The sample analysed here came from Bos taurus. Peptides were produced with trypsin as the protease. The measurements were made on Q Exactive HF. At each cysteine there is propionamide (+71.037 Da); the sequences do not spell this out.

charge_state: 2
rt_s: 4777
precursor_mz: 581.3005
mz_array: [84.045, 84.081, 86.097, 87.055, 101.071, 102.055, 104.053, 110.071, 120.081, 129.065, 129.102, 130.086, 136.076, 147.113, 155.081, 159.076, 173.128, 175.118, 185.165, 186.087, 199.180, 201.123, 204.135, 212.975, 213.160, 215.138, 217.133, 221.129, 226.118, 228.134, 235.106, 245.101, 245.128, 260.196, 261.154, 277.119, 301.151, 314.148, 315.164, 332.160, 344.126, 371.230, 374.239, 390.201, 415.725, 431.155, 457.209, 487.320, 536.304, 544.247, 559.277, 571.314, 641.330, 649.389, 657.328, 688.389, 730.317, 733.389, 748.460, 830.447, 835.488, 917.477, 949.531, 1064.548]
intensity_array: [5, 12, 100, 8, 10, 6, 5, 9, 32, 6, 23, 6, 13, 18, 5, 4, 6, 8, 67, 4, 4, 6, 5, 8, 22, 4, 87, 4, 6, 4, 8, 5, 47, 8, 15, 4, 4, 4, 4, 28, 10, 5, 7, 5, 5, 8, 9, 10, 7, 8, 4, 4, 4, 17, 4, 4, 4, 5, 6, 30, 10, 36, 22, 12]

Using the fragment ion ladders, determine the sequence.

Precursor at m/z 581.3005 and 2+, hence neutral mass 1160.586 Da.

Starting from water plus a proton (19.018), the y series reads from the C-terminus:
y1 147.113: +128.095 = K
y2 261.154: +114.041 = N
y3 374.239: +113.085 = L/I
y4 487.320: +113.081 = L/I
y6 733.389: +246.069 = possibly D + M (order not shown)
y7 830.447: +97.058 = P
y8 917.477: +87.030 = S
y9 1064.548: +147.071 = F
MH+ - last y ion: 97.05 = P

The b ions, taken from the N-terminus, build up from a proton (1.007):
b2 245.128: +244.121 = possibly F + P, or L/I + M (order not shown)
b3 332.160: +87.032 = S

Result: PFSP[gap 246.069]LLNK, incomplete where a mass is shown. Any L could be I.

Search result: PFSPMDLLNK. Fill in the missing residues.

246.069 = MD (calculated 246.067)
Total: 1160.590 Da calculated, 1160.586 Da from the precursor.

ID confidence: 99%
Assignments:
* 147.11 = y1
* 261.15 = y2
* 374.24 = y3
* 487.32 = y4
* 733.39 = y6
* 830.45 = y7
* 415.73 = y7^2
* 917.48 = y8
* 1064.55 = y9
* 245.13 = b2
* 332.16 = b3
* 129.10 = y1-H2O
* 130.09 = y1-NH3
* 314.15 = b3-H2O
* 217.13 = a2
* 228.13 = LN internal
* 235.11 = FS internal
* 344.13 = PMD internal
* 457.21 = PMDL internal
* 84.08 = imm K-NH3
* 86.10 = imm L/I
* 87.06 = imm N
* 104.05 = imm M
* 120.08 = imm F